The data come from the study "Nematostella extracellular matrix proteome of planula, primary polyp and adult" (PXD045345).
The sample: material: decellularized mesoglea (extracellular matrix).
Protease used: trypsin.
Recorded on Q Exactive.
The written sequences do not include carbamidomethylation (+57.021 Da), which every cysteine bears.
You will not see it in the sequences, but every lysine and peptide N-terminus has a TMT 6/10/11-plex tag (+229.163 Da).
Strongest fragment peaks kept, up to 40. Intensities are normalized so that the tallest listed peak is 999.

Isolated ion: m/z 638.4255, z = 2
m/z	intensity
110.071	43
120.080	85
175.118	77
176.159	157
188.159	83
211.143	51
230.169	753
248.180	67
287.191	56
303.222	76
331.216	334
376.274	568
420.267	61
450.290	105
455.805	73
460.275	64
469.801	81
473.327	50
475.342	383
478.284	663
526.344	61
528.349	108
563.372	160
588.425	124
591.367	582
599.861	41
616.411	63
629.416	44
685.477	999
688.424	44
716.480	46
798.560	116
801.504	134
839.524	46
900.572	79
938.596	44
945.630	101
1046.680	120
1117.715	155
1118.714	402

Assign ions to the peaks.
{"imm(F)": 120.080, "int. LP": 211.143, "tag ion": 230.169, "a1": 303.222, "b1": 331.216, "y1": 376.274, "a2": 450.290, "b2-H2O": 460.275, "y2": 475.342, "b2": 478.284, "a3": 563.372, "y3": 588.425, "b3": 591.367, "parent-H2O++": 629.416, "y4": 685.477, "b4": 688.424, "y5": 798.560, "b5": 801.504, "b6": 900.572, "y6": 945.630}

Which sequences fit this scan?
TFLPLVK
Reliability: 99%

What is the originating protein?
Uncharacterized protein (NEMVEDRAFT_v1g185226, A7S3H1), residues 161 to 167 (other genes whose proteins hold it: 9).

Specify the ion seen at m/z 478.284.
At m/z 478.284 the ion is b2, which denotes the first 2 residues (TF), charge 1+.

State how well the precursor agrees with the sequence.
The calculated m/z comes out at 638.4257, for an error of -0.3 ppm.